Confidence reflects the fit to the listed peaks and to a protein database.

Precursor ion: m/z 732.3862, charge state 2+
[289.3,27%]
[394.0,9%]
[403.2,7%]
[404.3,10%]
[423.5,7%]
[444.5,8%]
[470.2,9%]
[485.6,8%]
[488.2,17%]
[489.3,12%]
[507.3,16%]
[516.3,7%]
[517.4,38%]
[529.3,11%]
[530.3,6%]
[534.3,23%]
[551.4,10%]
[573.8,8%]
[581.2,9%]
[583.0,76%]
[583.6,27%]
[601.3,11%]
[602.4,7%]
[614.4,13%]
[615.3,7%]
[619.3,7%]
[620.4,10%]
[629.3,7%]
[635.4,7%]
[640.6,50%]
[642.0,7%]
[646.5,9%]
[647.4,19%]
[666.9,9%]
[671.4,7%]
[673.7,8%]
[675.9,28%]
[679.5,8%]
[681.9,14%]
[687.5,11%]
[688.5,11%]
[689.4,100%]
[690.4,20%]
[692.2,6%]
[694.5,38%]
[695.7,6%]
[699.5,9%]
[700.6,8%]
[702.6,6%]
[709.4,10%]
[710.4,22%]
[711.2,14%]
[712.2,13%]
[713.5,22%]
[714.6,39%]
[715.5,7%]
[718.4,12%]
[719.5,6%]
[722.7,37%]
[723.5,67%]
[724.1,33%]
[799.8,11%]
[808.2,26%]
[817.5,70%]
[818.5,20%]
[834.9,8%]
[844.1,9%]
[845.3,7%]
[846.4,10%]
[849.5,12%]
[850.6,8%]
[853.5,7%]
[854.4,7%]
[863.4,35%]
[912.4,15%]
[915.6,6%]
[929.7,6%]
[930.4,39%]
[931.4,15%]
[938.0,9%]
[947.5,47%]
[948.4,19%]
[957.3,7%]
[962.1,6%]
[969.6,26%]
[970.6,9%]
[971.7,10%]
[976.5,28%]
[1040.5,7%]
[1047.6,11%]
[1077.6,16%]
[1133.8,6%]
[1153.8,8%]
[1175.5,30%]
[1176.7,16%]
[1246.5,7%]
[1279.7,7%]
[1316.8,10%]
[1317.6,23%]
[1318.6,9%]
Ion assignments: 689.4: y(7) | 583.0: y(11)^2 | 817.5: y(8) | 723.5: precursor-H2O^2 | 640.6: y(12)^2 | 947.5: b(9) | 930.4: y(9) | 517.4: y(5) | 1175.5: b(11) | 675.9: y(13)^2 | 289.3: y(3) | 1317.6: b(13) | 534.3: b(5) | 690.4: y(7) 13C | 818.5: y(8) 13C | 948.4: b(9) 13C | 647.4: b(6) | 1176.7: b(11) 13C | 1077.6: y(10) | 931.4: y(9) 13C | 404.3: y(4) | 1318.6: b(13) 13C | 671.4: y(7)-H2O | 619.3: a(6) | 629.3: b(6)-H2O | 516.3: b(5)-H2O | 1246.5: b(12) | 1279.7: y(12)
Call: IADSFIKGDIDAAK [0.90]
Formula: C65H106N16O22; Monoisotopic mass: 1462.7668 Da; Explained intensity: 47%; Cleavages seen: 12 of 13; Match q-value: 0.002; Precursor neutral mass: 1462.758 Da; Order taken from the database: G8-D9

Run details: Organisms in this study: Bathymodiolus thermophilus and Bathymodiolus azoricus. Recorded for this sample: material: gill tissue. Proteins were proteolysed with trypsin. MS2 resolution: low (0.5 m/z tolerance).